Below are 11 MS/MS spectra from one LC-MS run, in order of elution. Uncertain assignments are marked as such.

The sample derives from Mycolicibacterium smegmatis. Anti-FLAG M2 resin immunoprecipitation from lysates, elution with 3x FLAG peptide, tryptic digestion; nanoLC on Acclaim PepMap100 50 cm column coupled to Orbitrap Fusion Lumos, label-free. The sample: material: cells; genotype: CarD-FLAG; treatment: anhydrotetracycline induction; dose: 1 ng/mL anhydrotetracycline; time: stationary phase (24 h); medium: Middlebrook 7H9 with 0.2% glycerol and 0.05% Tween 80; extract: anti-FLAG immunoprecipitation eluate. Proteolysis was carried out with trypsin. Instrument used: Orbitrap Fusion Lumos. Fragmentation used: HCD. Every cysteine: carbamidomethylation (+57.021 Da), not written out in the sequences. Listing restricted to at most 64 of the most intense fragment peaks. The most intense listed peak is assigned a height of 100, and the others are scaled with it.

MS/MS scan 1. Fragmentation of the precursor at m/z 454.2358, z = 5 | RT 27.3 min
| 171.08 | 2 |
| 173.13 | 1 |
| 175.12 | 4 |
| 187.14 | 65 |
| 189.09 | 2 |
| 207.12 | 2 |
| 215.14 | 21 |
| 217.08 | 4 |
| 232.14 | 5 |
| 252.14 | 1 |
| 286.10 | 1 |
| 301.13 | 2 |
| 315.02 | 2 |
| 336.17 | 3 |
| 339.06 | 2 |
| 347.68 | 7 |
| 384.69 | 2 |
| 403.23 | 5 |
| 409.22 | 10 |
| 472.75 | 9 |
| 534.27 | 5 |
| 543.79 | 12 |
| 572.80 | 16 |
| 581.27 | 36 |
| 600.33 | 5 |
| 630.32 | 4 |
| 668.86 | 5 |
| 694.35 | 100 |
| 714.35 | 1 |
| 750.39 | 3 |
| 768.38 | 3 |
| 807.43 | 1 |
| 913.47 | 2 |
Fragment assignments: 543.79: b9 2+, 403.23: y3, 534.27: y4, 600.33: b10 2+, 668.86: b11 2+, 175.12: y1, 336.17: y5 2+, 750.39: b12 2+, 768.38: y6, 384.69: y6 2+
Putative peptide: IRSERPAFELHYPHMVER [0.90]
Calculated mass: 2266.1429 Da
Observed mass: 2266.143 Da

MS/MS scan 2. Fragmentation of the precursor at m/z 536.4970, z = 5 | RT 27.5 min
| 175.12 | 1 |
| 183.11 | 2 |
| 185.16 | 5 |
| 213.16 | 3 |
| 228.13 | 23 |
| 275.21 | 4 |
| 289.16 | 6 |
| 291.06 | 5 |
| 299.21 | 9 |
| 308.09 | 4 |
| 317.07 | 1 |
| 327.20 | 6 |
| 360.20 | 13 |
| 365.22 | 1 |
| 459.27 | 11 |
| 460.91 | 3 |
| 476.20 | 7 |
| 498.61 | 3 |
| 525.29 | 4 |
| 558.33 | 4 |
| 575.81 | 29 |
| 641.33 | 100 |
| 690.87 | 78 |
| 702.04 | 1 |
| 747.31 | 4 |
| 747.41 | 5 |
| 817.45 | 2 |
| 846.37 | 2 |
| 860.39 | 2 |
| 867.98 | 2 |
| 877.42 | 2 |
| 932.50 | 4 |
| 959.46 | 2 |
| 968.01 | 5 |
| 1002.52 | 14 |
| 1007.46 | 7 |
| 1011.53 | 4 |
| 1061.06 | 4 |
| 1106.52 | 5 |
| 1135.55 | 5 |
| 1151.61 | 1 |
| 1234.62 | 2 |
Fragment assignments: 1002.52: b19-H2O 2+, 360.20: y4, 459.27: y5, 289.16: y3, 968.01: b18 2+, 1061.06: b20 2+, 932.50: b17 2+, 1011.53: b19 2+, 558.33: y6, 817.45: b15 2+, 867.98: b16 2+, 175.12: y1, 1151.61: b22-NH3 2+
Putative peptide: ITKREPAVAGDRPELTEASVVVAGGR [0.90]
Calculated mass: 2677.4511 Da
Observed mass: 2677.449 Da

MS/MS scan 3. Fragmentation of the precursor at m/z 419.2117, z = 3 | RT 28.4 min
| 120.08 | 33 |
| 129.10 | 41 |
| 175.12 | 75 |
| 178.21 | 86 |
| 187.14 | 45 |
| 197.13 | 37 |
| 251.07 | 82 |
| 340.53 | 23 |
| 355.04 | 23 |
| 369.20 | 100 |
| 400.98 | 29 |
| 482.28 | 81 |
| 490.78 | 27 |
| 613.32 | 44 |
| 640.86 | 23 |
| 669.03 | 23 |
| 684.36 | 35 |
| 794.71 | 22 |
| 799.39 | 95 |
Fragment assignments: 369.20: y3, 799.39: y7, 482.28: y4, 175.12: y1, 613.32: y5, 684.36: y6
Putative peptide: GANTLDAMIGHR [0.99]
Calculated mass: 1254.6139 Da
Observed mass: 1254.613 Da

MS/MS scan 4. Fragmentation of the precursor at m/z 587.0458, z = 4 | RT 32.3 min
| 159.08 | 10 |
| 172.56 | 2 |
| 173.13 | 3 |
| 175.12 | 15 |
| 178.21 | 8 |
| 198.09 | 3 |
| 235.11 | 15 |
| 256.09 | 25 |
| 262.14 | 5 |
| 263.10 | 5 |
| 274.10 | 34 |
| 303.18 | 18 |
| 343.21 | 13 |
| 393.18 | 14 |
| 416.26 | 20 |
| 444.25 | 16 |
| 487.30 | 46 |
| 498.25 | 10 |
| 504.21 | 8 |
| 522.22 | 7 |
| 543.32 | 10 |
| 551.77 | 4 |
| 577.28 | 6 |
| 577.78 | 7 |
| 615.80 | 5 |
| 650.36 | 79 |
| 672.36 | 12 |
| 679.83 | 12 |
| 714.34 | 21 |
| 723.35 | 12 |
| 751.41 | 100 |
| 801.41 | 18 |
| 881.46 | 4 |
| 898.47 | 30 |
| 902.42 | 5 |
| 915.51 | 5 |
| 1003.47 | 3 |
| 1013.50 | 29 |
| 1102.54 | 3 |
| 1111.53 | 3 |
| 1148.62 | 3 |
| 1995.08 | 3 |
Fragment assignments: 714.34: b13-H2O 2+, 801.41: y7, 444.25: y4, 175.12: y1, 343.21: y3, 672.36: y6, 723.35: b13 2+, 679.83: b12 2+, 543.32: y5, 615.80: b11 2+, 551.77: b9 2+, 1003.47: b8, 1102.54: b9
Putative peptide: VSNEWHHLVGAQSVEEVTPAR [0.99]
Calculated mass: 2344.1560 Da
Observed mass: 2344.154 Da
Likely co-fragmented peptide: ASDFTYAIQR [z=2] - 159.08: b2, 274.10: b3, 303.18: y2, 416.26: y3, 487.30: y4, 522.22: b5, 650.36: y5, 751.41: y6, 898.47: y7, 1013.50: y8

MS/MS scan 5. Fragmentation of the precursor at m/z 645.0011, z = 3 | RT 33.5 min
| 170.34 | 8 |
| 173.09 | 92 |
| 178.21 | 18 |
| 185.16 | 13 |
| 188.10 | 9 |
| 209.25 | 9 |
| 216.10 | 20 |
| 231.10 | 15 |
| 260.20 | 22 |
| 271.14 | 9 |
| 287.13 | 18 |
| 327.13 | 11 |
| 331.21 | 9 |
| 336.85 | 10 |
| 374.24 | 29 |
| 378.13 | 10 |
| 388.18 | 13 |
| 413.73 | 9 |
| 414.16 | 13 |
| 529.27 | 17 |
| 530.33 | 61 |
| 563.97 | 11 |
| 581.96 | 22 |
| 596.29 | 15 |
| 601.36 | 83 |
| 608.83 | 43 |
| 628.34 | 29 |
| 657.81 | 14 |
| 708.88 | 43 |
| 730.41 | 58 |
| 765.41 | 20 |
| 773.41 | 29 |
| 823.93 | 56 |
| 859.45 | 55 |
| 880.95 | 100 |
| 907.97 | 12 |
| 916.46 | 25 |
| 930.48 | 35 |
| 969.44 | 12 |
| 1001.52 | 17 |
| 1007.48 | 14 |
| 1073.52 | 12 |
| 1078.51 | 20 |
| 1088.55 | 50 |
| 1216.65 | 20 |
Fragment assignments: 880.95: y17 2+, 173.09: b2, 601.36: y6, 530.33: y5, 730.41: y7, 823.93: y16 2+, 859.45: y8, 1088.55: y11, 708.88: y14 2+, 608.83: y12 2+, 930.48: y9, 374.24: y3, 773.41: y15 2+, 916.46: y18 2+, 260.20: y2, 1216.65: y12, 216.10: internal NT, 287.13: b3, 1001.52: y10, 231.10: internal TE, 657.81: b13-H2O 2+, 388.18: b4, 188.10: internal NT-CO, 271.14: internal GVN
Putative peptide: TANTESIKSAAEEAGVNLK [0.99]
Calculated mass: 1931.9800 Da
Observed mass: 1931.981 Da

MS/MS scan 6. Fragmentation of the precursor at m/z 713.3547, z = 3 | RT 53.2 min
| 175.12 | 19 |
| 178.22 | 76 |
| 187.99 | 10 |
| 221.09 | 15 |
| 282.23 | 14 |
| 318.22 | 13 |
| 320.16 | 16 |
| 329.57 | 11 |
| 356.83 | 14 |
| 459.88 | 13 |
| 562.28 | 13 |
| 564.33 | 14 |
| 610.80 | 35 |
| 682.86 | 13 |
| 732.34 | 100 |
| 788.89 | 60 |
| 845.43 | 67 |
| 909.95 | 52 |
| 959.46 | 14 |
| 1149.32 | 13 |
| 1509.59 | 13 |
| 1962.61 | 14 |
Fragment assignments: 732.34: y13 2+, 845.43: y15 2+, 788.89: y14 2+, 909.95: y16 2+, 610.80: y10 2+, 175.12: y1, 320.16: b3, 221.09: b2, 562.28: b5
Putative peptide: YGVELIGADFEAIQRGEDR [0.90]
Calculated mass: 2137.0440 Da
Observed mass: 2137.042 Da

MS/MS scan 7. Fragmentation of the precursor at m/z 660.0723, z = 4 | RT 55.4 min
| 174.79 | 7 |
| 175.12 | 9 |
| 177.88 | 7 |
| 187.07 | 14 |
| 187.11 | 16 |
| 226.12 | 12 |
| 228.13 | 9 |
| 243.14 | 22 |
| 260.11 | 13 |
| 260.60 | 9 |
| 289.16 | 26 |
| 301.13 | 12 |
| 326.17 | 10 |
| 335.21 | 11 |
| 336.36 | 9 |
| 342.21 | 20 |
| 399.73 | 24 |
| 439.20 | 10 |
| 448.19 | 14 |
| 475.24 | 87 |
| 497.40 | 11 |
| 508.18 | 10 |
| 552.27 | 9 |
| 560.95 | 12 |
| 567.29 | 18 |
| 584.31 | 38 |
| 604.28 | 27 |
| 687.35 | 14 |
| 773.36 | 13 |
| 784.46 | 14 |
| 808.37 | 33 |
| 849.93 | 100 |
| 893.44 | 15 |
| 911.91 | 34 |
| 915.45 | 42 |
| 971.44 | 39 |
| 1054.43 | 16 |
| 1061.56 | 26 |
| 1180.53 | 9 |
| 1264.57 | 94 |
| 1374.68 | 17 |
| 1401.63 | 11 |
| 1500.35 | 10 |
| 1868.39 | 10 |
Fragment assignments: 849.93: b14 2+, 1264.57: y10, 475.24: y3, 915.45: b15 2+, 584.31: b5, 911.91: y14-NH3 2+, 808.37: y6, 604.28: y4, 289.16: y2, 399.73: b7 2+, 243.14: b2, 342.21: b3, 567.29: b5-NH3, 1054.43: y8, 687.35: b11 2+, 187.07: internal GE, 448.19: internal FYH, 301.13: internal YH, 226.12: b2-NH3, 1401.63: y11, 326.17: internal PLD, 439.20: internal QFY, 228.13: internal VQ, 175.12: y1
Putative peptide: NKVQNLTQFYHPLDMFGEWNR [0.99]
Calculated mass: 2636.2594 Da
Observed mass: 2636.260 Da

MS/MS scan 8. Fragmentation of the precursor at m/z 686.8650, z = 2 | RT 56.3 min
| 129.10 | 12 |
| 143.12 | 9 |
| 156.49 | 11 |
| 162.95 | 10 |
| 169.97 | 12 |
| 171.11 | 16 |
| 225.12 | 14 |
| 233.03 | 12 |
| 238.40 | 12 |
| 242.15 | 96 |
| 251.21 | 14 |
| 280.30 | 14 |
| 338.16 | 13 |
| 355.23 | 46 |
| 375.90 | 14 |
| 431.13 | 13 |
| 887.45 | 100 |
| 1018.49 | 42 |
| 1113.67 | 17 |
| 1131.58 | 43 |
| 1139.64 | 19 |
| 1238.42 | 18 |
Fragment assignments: 887.45: y7, 242.15: b2, 355.23: b3, 1131.58: y9, 1018.49: y8, 225.12: b2-NH3
Putative peptide: IQIMPQVWAMR [0.90]
Calculated mass: 1371.7155 Da
Observed mass: 1371.715 Da

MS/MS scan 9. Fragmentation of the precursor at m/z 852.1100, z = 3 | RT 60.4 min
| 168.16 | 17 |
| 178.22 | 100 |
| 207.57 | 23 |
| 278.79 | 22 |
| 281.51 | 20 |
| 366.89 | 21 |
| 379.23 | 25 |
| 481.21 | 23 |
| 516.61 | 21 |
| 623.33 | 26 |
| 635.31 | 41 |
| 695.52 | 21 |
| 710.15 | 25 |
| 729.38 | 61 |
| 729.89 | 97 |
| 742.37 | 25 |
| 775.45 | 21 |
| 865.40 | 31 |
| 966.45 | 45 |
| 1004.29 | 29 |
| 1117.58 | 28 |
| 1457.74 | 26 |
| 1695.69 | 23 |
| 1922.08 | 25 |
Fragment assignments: 729.89: y13 2+ isotope, 729.38: y13 2+, 966.45: y8, 635.31: y5, 865.40: y7, 742.37: b8, 379.23: internal PPLA
Putative peptide: TNAEALAAINQPPLAITTEPFESR [0.60]; something else [0.40]
Observed mass: 2553.308 Da

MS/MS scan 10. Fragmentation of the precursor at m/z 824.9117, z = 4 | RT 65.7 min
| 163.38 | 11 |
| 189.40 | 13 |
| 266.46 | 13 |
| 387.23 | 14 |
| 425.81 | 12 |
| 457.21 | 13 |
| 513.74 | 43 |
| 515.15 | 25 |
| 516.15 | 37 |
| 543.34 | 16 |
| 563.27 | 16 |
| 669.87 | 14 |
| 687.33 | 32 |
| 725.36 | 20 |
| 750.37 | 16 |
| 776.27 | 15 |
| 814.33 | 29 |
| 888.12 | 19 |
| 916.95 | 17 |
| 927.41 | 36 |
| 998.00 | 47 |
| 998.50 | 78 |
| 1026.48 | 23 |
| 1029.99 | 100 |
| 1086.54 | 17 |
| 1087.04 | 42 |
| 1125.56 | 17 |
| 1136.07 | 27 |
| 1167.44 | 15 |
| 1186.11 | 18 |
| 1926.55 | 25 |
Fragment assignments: 1029.99: y17 2+, 998.50: y17-CH4SO 2+ isotope, 998.00: y17-CH4SO 2+, 1087.04: y18 2+ isotope, 927.41: b9, 814.33: b8, 1136.07: y19 2+, 1026.48: b10, 1125.56: b11, 1086.54: y18 2+, 916.95: y15 2+, 750.37: y12 2+
Putative peptide: QAADQNADLVVLPEYAVFTVPTM[Oxidation]DDRFVR [0.90]
Calculated mass: 3295.6183 Da
Observed mass: 3295.618 Da

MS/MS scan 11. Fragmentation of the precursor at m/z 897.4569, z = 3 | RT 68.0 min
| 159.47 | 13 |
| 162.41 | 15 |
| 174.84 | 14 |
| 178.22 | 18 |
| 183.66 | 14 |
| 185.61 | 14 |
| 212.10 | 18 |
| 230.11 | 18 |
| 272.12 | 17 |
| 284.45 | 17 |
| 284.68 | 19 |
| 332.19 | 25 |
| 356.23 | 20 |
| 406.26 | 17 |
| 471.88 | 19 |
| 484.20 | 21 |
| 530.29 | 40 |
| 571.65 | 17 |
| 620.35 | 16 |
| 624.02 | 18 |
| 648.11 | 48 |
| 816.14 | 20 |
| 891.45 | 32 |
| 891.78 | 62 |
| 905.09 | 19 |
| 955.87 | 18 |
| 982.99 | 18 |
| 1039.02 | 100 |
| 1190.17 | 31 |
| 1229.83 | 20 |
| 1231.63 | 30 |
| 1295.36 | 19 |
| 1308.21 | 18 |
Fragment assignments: 1039.02: y19 2+, 891.78: precursor-NH3 3+, 530.29: y6, 891.45: precursor-H2O 3+, 332.19: y4, 484.20: b5-NH3, 212.10: b2-H2O, 230.11: b2, 272.12: internal VDG
Putative peptide: QTVDGLPLFSAFWDRNAEIPTAGGK [0.60]; something else [0.40]
Observed mass: 2689.349 Da